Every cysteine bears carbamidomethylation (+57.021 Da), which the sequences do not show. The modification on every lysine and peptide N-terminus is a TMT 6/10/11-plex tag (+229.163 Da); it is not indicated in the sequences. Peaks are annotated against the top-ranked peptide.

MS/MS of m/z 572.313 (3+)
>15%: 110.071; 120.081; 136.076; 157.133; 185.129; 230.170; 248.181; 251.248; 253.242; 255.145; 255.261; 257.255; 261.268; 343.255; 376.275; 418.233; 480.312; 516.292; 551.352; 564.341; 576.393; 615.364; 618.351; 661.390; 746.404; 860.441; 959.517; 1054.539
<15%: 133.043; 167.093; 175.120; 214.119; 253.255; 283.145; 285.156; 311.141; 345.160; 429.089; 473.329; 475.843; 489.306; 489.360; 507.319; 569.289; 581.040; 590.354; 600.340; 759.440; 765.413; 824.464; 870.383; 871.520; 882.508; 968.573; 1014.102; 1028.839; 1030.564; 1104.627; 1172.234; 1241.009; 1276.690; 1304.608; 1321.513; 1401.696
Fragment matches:
ion	m/z
intact tag	230.170
imm(F)	120.081
y(4)	661.390
b(4)	618.351
y(1)	376.275
y(3)	564.341
b(2)	418.233
b(8)	1054.539
b(5)	765.413
b(4)-H2O	600.340
a(4)	590.354
a(3)	489.306
y(2)	507.319
Peptide call: GMVTFTTSPGMK
Match probability: 0.99
Matched intensity: 26% | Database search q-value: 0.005 | Protein: Uncharacterized protein (MGAL_10B032120, A0A8B6CYA5) | Residues the ladder does not order: G1-M2, V3-T4, T6-S8

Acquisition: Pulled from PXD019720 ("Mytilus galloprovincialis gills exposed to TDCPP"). Organism(s): Mytilus galloprovincialis. Conditions of this sample: run type: fraction series; material: gills; mixed conditions: control, solvent control (acetone) and TDCPP 10 µg/L at 7 and 28 days; extract: high pH reversed-phase peptide fraction; fraction: fraction 8. Proteins were cut into peptides with trypsin. Acquisition instrument: LTQ Orbitrap Elite.